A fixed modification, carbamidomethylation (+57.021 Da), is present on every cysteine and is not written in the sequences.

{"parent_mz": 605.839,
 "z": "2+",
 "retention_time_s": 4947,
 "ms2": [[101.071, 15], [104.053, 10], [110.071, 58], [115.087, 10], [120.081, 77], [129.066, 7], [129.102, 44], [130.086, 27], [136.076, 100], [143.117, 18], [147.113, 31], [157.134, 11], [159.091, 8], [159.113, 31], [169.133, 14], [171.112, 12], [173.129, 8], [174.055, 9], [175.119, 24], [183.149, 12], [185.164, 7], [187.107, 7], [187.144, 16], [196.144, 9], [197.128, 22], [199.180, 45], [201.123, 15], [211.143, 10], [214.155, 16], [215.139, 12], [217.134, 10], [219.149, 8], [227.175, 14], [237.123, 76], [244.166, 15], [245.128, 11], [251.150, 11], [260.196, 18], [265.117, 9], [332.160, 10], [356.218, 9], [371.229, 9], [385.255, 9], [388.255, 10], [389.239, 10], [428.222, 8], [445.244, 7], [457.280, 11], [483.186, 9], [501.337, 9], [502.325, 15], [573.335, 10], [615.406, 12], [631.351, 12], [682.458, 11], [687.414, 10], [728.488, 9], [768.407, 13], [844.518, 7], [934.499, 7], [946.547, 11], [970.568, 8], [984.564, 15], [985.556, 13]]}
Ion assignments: 136.08 is Y immonium; 237.12 is a2+; 129.10 is y1-H2O+; 147.11 is y1+; 130.09 is y1-NH3+; 260.20 is y2+; 502.33 is y4+; 615.41 is y5+; 946.55 is y7+; 389.24 is y3+; 265.12 is b2+; 728.49 is y6+; 371.23 is y3-H2O+; 483.19 is b3+; 356.22 is int IIE; 159.09 is W immonium; 445.24 is int W(+31.99)II
Sequence: TYW(+31.99)IIIELK
How sure: highly likely, 90%
Modified residues: dioxidation on W3
Chemical formula: C59H91N11O16
Matched intensity: 36%
Residues the ladder does not order: T1-Y2

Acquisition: The sample was prepared from Homo sapiens. Androgen-sensitive VCaP prostate cancer cells were stimulated with the synthetic androgen R1881 and treated with the AR antagonist darolutamide, and profiled by label-free proteomics at two time points. The study compares protein responses with transcript responses to androgen stimulation and AR inhibition. Experimental condition: strain: VCaP; material: prostate cancer cell line. Proteins were digested with trypsin. MS2 spectra: HCD, acquired on Q Exactive Plus.